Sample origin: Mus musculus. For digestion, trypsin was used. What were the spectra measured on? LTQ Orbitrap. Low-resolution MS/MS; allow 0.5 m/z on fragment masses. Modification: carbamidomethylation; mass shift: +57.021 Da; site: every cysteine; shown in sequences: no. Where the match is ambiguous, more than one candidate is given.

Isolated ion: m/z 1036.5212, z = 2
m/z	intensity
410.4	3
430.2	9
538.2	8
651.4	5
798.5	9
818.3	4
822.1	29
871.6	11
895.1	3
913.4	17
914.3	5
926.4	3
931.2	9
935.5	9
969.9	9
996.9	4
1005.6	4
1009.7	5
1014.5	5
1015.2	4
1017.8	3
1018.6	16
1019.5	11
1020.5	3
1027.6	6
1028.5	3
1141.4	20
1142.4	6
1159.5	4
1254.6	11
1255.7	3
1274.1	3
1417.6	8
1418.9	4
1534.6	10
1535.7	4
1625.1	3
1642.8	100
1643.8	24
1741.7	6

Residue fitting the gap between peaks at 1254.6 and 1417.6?
The observed gap, 163.0, agrees with the residue mass of tyrosine (Y), 163.1.

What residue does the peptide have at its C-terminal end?
That is arginine (R).

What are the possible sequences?
TTQVPQYILDDFIQNDR[Label:13C(6)]
Estimated confidence: 0.99

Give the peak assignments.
{"y3": 410.4, "b4": 430.2, "y4": 538.2, "y5": 651.4, "y6": 798.5, "b7": 818.3, "y13++": 822.1, "y14++": 871.6, "y7": 913.4, "y15-H2O++": 926.4, "b8": 931.2, "y15++": 935.5, "y9": 1141.4, "b10": 1159.5, "y10": 1254.6, "y10 isotope": 1255.7, "y11": 1417.6, "b13": 1534.6, "b13 isotope": 1535.7, "y13": 1642.8, "y13 isotope": 1643.8, "y14": 1741.7}

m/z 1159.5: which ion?
Identity of m/z 1159.5: b10 - the first 10 residues (TTQVPQYILD), charge 1+.